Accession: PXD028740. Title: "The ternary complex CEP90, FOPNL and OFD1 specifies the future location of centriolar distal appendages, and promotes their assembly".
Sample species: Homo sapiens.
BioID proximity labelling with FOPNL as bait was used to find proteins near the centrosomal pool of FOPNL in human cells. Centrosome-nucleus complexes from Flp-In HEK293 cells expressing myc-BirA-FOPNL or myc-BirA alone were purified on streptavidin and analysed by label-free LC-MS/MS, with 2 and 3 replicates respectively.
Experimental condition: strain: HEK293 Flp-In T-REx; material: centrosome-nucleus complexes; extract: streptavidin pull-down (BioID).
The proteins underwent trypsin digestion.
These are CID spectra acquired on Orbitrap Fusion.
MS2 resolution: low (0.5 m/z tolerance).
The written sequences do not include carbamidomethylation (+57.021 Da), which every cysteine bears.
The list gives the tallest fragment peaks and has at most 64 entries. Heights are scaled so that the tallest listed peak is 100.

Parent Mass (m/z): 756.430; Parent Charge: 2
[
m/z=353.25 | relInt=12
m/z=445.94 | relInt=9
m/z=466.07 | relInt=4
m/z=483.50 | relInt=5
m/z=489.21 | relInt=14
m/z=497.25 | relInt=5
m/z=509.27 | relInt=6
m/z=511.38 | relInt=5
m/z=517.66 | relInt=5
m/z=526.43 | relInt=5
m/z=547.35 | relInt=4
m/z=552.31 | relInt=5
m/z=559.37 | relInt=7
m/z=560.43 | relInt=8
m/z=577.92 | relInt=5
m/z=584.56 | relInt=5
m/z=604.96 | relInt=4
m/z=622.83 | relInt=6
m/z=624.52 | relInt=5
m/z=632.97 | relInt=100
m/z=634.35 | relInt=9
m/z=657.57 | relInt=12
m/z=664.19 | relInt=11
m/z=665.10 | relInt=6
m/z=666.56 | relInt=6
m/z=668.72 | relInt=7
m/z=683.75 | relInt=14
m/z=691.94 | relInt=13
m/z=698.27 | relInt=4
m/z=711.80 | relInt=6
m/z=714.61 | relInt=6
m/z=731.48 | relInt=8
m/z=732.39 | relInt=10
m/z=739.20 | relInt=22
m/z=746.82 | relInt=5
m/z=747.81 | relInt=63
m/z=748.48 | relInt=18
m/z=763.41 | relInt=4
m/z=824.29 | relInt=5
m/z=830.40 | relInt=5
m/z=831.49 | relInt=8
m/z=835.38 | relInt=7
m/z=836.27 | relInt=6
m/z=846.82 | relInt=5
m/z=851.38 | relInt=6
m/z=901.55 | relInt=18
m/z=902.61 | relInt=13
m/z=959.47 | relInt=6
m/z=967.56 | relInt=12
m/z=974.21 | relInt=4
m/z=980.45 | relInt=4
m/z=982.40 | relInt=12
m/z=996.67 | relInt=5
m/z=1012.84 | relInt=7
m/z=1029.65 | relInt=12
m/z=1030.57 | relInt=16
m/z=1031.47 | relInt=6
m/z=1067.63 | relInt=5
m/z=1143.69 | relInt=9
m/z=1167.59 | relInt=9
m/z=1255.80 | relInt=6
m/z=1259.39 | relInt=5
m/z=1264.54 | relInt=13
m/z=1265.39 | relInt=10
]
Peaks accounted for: 489.21 is y4, 731.48 is y6, 830.40 is y7, 901.55 is y8, 1029.65 is y9, 1255.80 is y11, 483.50 is b4, 1264.54 is b11, 353.25 is b3-NH3, 763.41 is b7-H2O, 747.81 is precursor-H2O++, 902.61 is y8 M+1, 1265.39 is b11 M+1
Possible peptides:
* QQLLQAVNQQLTK (confidence 99%)
Calculated mass: 1510.8467 Da
Share of listed intensity explained: 28%
Bond coverage: 7 of 12
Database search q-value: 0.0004
Observed mass: 1510.845 Da
Order not fixed by the main ion series: N8-Q9, Q10-L11, T12-K13